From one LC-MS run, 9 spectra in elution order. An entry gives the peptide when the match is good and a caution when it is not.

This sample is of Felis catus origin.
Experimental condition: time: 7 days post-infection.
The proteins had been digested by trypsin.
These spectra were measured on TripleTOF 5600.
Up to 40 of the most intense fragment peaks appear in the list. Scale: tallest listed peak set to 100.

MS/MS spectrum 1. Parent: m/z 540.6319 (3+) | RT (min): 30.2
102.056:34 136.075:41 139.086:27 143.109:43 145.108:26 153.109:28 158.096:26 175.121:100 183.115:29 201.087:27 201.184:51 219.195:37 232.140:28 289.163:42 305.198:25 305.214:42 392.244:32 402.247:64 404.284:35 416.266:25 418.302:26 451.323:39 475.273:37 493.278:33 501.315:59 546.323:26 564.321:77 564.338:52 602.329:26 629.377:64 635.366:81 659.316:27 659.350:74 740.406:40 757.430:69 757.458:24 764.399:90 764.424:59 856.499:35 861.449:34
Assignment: [iTRAQ8plex]-STAAEVQQVLNR (confidence 99%)
Molecular formula: C61[13C]7H118N21[15N]O23; Precursor mass error: -12.7 ppm; Order taken from the database: T2-A3
Peak assignments: 175.121: y1, 764.399: b5, 635.366: b4, 564.321: b3, 757.430: y6, 402.247: y3, 629.377: y5, 501.315: y4, 305.214: cleaved tag, 289.163: y2, 740.406: y6-NH3, 475.273: b2-H2O, 856.499: y7, 102.056: imm(E), 493.278: y8++, 392.244: b1, 201.087: int AE, 546.323: b3-H2O

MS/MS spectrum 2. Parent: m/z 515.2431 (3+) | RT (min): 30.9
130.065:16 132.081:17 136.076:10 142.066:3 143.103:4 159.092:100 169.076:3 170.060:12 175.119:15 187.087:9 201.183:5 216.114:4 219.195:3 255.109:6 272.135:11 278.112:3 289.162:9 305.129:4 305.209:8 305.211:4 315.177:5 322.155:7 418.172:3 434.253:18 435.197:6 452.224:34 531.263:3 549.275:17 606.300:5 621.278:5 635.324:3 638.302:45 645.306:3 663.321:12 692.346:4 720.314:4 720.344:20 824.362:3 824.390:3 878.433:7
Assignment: [iTRAQ8plex]-EDGGGWWYNR (confidence 99%)
Molecular formula: C63[13C]7H94N19[15N]O20; Precursor mass error: -5.4 ppm; Taxon: Felis catus; Order taken from the database: none
Peak assignments: 159.092: imm(W), 638.302: y4, 452.224: y3, 720.344: b5, 434.253: b1, 549.275: b2, 175.119: y1, 663.321: b4, 272.135: y2-NH3, 136.076: imm(Y), 289.162: y2, 435.197: y3-NH3, 606.300: b3, 621.278: y4-NH3, 692.346: a5, 305.211: cleaved tag, 824.390: y5, 635.324: a4, 531.263: b2-H2O, 278.112: int YN, 645.306: b4-H2O

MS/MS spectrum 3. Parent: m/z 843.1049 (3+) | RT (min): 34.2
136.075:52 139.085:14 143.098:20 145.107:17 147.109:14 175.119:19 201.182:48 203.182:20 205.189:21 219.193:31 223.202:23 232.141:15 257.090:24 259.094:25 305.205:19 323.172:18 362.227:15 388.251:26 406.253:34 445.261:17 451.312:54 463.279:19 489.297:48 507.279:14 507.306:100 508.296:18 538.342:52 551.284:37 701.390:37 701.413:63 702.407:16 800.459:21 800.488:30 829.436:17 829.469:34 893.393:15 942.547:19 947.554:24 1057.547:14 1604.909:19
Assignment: [iTRAQ8plex]-TTPPQLDSDGTYFVYSK[iTRAQ8plex] (confidence 99%)
Molecular formula: C101[13C]14H175N25[15N]2O36; Precursor mass error: -6.9 ppm; Order taken from the database: D7-Y12, V14-Y15
Peak assignments: 507.306: b2, 701.413: b4, 451.312: y1, 136.075: imm(Y), 538.342: y2, 489.297: b2-H2O, 551.284: int PPQLD, 406.253: b1, 829.469: b5, 800.488: y4, 947.554: y5, 942.547: b6, 323.172: int PPQ

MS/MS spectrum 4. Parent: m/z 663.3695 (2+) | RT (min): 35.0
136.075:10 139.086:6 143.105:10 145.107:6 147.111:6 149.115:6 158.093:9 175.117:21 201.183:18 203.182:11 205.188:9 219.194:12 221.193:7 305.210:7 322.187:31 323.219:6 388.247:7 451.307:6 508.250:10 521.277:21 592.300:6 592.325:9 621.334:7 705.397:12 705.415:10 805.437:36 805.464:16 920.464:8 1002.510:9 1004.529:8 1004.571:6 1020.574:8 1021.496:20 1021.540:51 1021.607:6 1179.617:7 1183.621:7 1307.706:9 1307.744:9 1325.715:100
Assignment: [iTRAQ8plex]-TDALIGEFR (confidence 99%)
Molecular formula: C52[13C]7H96N15[15N]O18; Precursor mass error: -3.7 ppm; Taxon: Felis catus; Order taken from the database: T1-D2, G6-E7
Peak assignments: 322.187: y2, 521.277: b2, 175.117: y1, 805.464: y7, 508.250: y4, 705.415: b4, 592.325: b3, 158.093: y1-NH3, 305.210: cleaved tag, 621.334: y5, 1004.571: b7

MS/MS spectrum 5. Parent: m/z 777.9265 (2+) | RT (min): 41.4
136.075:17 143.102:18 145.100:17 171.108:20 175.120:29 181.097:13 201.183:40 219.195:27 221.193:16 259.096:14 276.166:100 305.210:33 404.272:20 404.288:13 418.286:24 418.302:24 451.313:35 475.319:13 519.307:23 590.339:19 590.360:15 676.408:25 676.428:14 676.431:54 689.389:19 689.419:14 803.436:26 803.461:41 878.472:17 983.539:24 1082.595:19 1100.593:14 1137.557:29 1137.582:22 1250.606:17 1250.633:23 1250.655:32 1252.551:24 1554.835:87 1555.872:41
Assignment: [iTRAQ8plex]-LGVC[Carbamidomethyl]FLVADTR (confidence 90%)
Molecular formula: C62[13C]7H115N18[15N]O19S; Precursor mass error: -10.2 ppm; Order taken from the database: V3-D9
Peak assignments: 276.166: y2, 175.120: y1, 803.436: y7-H2O, 418.302: b1, 1137.582: y10, 475.319: b2

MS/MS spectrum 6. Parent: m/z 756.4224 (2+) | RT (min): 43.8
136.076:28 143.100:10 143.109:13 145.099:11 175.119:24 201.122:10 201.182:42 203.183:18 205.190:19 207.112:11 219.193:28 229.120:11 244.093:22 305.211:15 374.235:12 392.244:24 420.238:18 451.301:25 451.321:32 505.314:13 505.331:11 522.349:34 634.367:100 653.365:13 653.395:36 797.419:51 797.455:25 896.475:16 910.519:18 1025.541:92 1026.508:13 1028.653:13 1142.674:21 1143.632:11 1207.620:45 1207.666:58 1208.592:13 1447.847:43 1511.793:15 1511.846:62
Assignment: [iTRAQ8plex]-FLSAEAIGIMR (confidence 60%)
Peak assignments: 1511.846: p, 175.119: y1, 305.211: cleaved tag

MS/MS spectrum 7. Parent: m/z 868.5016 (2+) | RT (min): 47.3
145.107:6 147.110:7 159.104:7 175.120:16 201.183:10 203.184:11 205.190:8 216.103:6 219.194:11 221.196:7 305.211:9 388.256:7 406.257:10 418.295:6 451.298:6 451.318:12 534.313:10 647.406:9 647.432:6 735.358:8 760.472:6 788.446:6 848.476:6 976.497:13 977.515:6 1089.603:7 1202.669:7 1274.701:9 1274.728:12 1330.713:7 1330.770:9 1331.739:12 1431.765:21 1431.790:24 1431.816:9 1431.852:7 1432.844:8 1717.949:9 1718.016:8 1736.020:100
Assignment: [iTRAQ8plex]-TGALLLQGFIQDR (confidence 90%)
Molecular formula: C71[13C]7H130N21[15N]O22; Precursor mass error: -2.8 ppm; Taxon: Felis catus; Order taken from the database: G2-A3, L6-D12
Peak assignments: 175.120: y1, 534.313: b3, 406.257: b1, 305.211: cleaved tag, 647.406: b4, 1330.770: y12, 1089.603: y9, 1202.669: y10, 760.472: b5

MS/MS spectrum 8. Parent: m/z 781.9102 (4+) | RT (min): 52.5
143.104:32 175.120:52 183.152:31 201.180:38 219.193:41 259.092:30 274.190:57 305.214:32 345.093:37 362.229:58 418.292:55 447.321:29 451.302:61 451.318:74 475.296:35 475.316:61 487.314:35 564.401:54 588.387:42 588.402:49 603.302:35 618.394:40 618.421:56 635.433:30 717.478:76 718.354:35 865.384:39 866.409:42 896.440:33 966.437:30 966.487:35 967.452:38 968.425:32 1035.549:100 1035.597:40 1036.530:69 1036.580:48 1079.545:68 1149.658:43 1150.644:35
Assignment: [iTRAQ8plex]-LSLVC[Carbamidomethyl]DSAPGPITMDLTGDLEALK[iTRAQ8plex] (confidence 90%)
Molecular formula: C122[13C]14H230N32[15N]2O44S2; Precursor mass error: -17.3 ppm; Taxon: Felis catus; Order taken from the database: S2-L3, C5-L16, T17-E21
Peak assignments: 717.478: b4, 451.318: y1, 274.190: y2-NH3++, 618.421: b3, 418.292: b1, 564.401: y2, 487.314: b2-H2O, 1150.644: y8, 305.214: cleaved tag, 635.433: y3

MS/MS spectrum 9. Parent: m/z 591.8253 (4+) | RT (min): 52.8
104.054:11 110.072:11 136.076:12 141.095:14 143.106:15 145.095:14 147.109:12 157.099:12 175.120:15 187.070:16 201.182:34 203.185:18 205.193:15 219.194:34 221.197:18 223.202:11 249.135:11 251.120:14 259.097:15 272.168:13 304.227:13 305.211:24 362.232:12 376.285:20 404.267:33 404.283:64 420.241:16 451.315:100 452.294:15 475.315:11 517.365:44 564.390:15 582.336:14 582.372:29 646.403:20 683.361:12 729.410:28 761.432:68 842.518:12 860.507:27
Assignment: [iTRAQ8plex]-VLEDVTGEEFVLFMK[iTRAQ8plex] (confidence 99%)
Molecular formula: C95[13C]14H174N22[15N]2O31S; Precursor mass error: -7.9 ppm; Taxon: Felis catus; Order taken from the database: T6-V11, L12-M14
Peak assignments: 451.315: y1, 761.432: b4, 404.283: b1, 517.365: b2, 860.507: b5, 305.211: cleaved tag, 646.403: b3, 376.285: a1, 187.070: int GE, 842.518: y4, 104.054: imm(M)